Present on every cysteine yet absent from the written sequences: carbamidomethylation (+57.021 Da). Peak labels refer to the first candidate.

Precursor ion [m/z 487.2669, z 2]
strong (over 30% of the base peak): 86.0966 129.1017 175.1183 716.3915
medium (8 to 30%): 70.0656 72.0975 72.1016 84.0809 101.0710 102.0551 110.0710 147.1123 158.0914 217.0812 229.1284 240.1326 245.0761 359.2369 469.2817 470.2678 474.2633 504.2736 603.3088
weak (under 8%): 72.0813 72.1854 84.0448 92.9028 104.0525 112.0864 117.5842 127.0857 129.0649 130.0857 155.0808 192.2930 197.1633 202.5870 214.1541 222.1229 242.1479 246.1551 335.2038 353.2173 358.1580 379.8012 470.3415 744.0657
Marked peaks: 175.1183 [y1], 246.1551 [y2], 359.2369 [y3], 474.2633 [y4], 603.3088 [y5], 716.3915 [y6], 158.0914 [y1-NH3], 229.1284 [y2-NH3], 240.1326 [b2-H2O], 353.2173 [b3-H2O], 102.0551 [a1], 358.1580 [int. LED], 84.0448 [imm E-H2O], 84.0809 [imm K-NH3], 86.0966 [imm L/I], 112.0864 [imm R-NH3]
Top candidate: EKLEDLAR
Assignment confidence: 99%
Next best: none close
Modifications: none | Error: -4.9 ppm | Share of listed intensity explained: 44% | From protein: Precorrin-4 C(11)-methyltransferase (cobM, A0A0K2GAQ3) | Protein's organism: Nitrospira moscoviensis | Measured neutral mass: 972.519 Da

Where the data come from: The sample was obtained from Nitrospira moscoviensis. The sample: run type: fraction series; strain: M-1; genome: NZ_CP011801.1; material: cells; medium: NOB mineral salts medium with nitrite; setting: membrane bioreactor, steady state; extract: soluble protein fraction, high pH reversed-phase fractionated; fraction: high pH fraction 8. Digestion was done with trypsin. Acquisition instrument: Q Exactive.